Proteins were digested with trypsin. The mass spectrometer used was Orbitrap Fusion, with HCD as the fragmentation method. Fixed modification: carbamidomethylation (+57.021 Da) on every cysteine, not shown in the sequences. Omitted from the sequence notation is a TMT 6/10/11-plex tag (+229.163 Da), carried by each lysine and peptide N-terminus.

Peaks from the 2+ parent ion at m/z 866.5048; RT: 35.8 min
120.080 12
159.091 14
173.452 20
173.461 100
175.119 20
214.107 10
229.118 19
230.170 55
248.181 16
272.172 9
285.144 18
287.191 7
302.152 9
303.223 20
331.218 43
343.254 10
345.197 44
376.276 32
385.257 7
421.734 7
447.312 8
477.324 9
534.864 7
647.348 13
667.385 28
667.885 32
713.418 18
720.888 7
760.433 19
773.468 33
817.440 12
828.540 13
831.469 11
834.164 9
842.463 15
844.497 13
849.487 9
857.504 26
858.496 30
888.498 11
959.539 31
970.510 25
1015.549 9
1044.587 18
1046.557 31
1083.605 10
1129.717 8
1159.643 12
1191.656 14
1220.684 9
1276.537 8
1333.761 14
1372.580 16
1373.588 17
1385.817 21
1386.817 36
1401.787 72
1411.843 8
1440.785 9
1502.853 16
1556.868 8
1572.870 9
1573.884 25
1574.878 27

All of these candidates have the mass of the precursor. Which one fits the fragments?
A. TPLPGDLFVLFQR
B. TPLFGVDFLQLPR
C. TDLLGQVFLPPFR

B, sequence TPLFGVDFLQLPR. b and y ions matched in the spectrum: 4 for A, 10 for B and 4 for C.

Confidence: 99%
Matched peaks: {"immonium F": 120.080, "y_1": 175.119, "intact tag": 230.170, "y_2": 272.172, "a_1": 303.223, "b_1": 331.218, "y_3": 385.257, "y_6": 773.468, "parent-H2O++": 857.504, "y_7": 888.498, "b_7": 959.539, "y_9": 1044.587, "y_10": 1191.656, "y_12": 1401.787}